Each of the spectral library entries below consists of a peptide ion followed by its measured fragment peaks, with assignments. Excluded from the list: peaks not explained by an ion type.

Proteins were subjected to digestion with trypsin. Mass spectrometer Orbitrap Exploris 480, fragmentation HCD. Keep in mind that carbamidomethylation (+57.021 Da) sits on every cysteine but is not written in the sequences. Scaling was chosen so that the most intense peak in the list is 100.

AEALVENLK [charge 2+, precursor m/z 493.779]
* 129.102[15%] = y1-H2O+
* 130.086[10%] = y1-NH3+
* 147.113[22%] = y1+
* 157.133[40%] = internal-AL-CO
* 173.092[100%] = a2+
* 185.129[14%] = internal-AL
* 185.165[3%] = internal-LV-CO
* 201.087[100%] = b2+
* 213.160[5%] = internal-LV
* 229.119[8%] = internal-VE
* 242.187[2%] = y2-H2O+
* 244.093[8%] = internal-EN
* 254.113[2%] = b3-H2O+
* 260.198[8%] = y2+
* 272.124[32%] = b3+
* 284.199[4%] = internal-ALV
* 343.163[16%] = internal-VEN
* 357.216[8%] = y3-NH3+
* 374.240[18%] = y3+
* 456.243[7%] = internal-LVEN
* 485.270[7%] = p-NH3++
* 503.282[30%] = y4+
* 602.349[46%] = y5+
* 715.433[26%] = y6+
* 786.470[56%] = y7+
Estimated probability: 0.99

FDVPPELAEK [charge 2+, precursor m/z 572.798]
* 120.081[48%] = immonium F
* 129.103[4%] = y1-H2O+
* 130.086[3%] = y1-NH3+
* 147.113[5%] = y1+
* 169.133[4%] = internal-VP-CO
* 195.113[2%] = internal-PP
* 197.129[2%] = internal-VP
* 227.102[3%] = internal-PE
* 235.108[28%] = a2+
* 263.103[64%] = b2+
* 324.156[7%] = internal-PPE
* 340.188[6%] = internal-PEL
* 343.691[6%] = y6++
* 347.195[5%] = y3+
* 362.175[2%] = b3+
* 392.216[41%] = y7++
* 411.225[4%] = internal-PELA
* 437.240[9%] = internal-PPEL
* 460.277[6%] = y4+
* 508.277[12%] = internal-PPELA
* 540.270[3%] = internal-PELAE
* 589.320[4%] = y5+
* 637.322[12%] = internal-PPELAE
* 686.372[41%] = y6+
* 765.418[6%] = y7-H2O+
* 783.425[100%] = y7+
* 882.495[6%] = y8+
* 997.520[4%] = y9+
Estimated probability: 0.99

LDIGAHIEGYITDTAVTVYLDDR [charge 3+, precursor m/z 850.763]
* 136.076[22%] = immonium Y
* 143.119[7%] = internal-IG-CO
* 171.113[4%] = internal-IG
* 173.092[5%] = internal-TA
* 175.119[32%] = y1+
* 189.088[4%] = internal-TD-CO
* 197.129[4%] = internal-IT-H2O
* 199.071[10%] = internal-TD-H2O
* 201.124[13%] = a2+
* 215.140[7%] = internal-IT
* 217.082[13%] = internal-TD
* 229.119[8%] = b2+
* 272.161[3%] = internal-TAV
* 290.146[48%] = y2+
* 300.119[31%] = internal-TDT-H2O
* 318.128[11%] = internal-TDT
* 379.208[3%] = internal-IGAH
* 388.144[4%] = y3-NH3+
* 405.172[12%] = y3+
* 518.253[16%] = y4+
* 535.271[4%] = b10++
* 607.315[12%] = b6+
* 642.336[8%] = b12++
* 681.320[56%] = y5+
* 699.852[8%] = b13++
* 720.406[13%] = b7+
* 732.367[4%] = y13-H2O++
* 741.368[12%] = y13++
* 750.379[10%] = b14++
* 780.388[45%] = y6+
* 881.436[100%] = y7+
* 906.465[14%] = b9+
* 980.503[65%] = y8+
* 1041.531[12%] = a10+
* 1051.543[23%] = y9+
* 1069.533[61%] = b10+
* 1134.563[7%] = y10-H2O+
* 1152.574[15%] = y10+
* 1182.617[44%] = b11+
* 1265.645[3%] = b12-H2O+
* 1267.612[12%] = y11+
* 1283.659[8%] = b12+
* 1368.669[11%] = y12+
* 1398.697[10%] = b13+
* 1481.731[4%] = y13+
* 1499.751[4%] = b14+
* 1570.785[6%] = b15+
Estimated probability: 0.99

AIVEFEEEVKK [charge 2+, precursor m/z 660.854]
* 120.081[8%] = immonium F
* 129.102[19%] = y1-H2O+
* 130.086[6%] = y1-NH3+
* 147.113[13%] = y1+
* 157.134[100%] = a2+
* 185.128[70%] = b2+
* 201.123[17%] = internal-VE-CO
* 228.172[3%] = internal-VK
* 229.118[20%] = internal-VE
* 257.198[3%] = y2-H2O+
* 259.094[5%] = internal-EE
* 275.207[11%] = y2+
* 277.119[4%] = internal-EF
* 284.197[15%] = b3+
* 358.160[3%] = internal-EEV
* 374.275[8%] = y3+
* 376.186[3%] = internal-VEF
* 406.163[6%] = internal-EFE
* 413.239[5%] = b4+
* 454.738[6%] = y7++
* 487.206[2%] = internal-EEEV
* 503.316[6%] = y4+
* 510.257[9%] = y8-H2O++
* 519.261[4%] = y8++
* 535.203[8%] = internal-EFEE
* 568.795[15%] = y9++
* 614.347[2%] = y5-H2O+
* 632.359[10%] = y5+
* 743.387[2%] = y6-H2O+
* 761.402[18%] = y6+
* 890.468[2%] = y7-H2O+
* 908.471[54%] = y7+
* 1019.495[12%] = y8-H2O+
* 1037.514[55%] = y8+
* 1136.582[57%] = y9+
Estimated probability: 0.99